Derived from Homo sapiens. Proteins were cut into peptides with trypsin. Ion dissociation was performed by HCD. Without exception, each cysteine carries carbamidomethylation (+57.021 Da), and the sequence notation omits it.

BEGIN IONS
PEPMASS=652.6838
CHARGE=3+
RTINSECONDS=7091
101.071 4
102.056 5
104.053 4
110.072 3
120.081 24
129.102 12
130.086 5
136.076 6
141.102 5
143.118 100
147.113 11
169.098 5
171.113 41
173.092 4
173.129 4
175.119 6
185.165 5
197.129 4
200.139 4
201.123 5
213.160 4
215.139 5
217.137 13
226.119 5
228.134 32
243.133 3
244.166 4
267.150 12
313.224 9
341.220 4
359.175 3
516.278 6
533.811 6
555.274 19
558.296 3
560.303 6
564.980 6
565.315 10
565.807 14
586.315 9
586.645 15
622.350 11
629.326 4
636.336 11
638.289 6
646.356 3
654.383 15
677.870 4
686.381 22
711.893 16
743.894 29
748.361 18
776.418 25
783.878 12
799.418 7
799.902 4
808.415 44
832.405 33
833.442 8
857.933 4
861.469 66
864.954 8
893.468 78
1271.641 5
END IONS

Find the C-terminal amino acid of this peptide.
R (arginine).

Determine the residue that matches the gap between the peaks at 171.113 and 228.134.
Gap of 57.021 observed, consistent with residue mass 57.021 for glycine (G).

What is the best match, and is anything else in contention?
AVGLEDQIVSQGIPM[Oxidation]RAR
Estimated confidence: almost certain
Close rivals: none

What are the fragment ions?
143.118	a2
893.468	y16 2+
861.469	y16-CH4SO 2+
808.415	y14 2+
171.113	b2
228.134	b3
743.894	y13 2+
776.418	y14-CH4SO 2+
686.381	y12 2+
711.893	y13-CH4SO 2+
654.383	y12-CH4SO 2+
565.807	y10 2+
622.350	y11 2+
313.224	a4
864.954	y15 2+
799.418	y7-NH3
516.278	y9 2+
533.811	y10-CH4SO 2+
175.119	y1
215.139	internal-LE-CO
102.056	imm. E
185.165	internal-IV-CO
629.326	y5-NH3
101.071	imm. Q
200.139	a3
213.160	internal-IV
799.902	y14-NH3 2+
104.053	imm. M
677.870	y12-NH3 2+
341.220	b4
243.133	internal-LE

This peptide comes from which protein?
Kynurenine 3-monooxygenase (KMO, O15229), residues 68 to 85.

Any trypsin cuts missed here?
1 in total, after R16.

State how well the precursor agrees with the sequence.
The calculated value is m/z 652.6826, and the resulting error is +1.9 ppm.

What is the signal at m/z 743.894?
Peak m/z 743.894 -> y13 2+: the last 13 residues (DQIVSQGIPMRAR), charge 2+.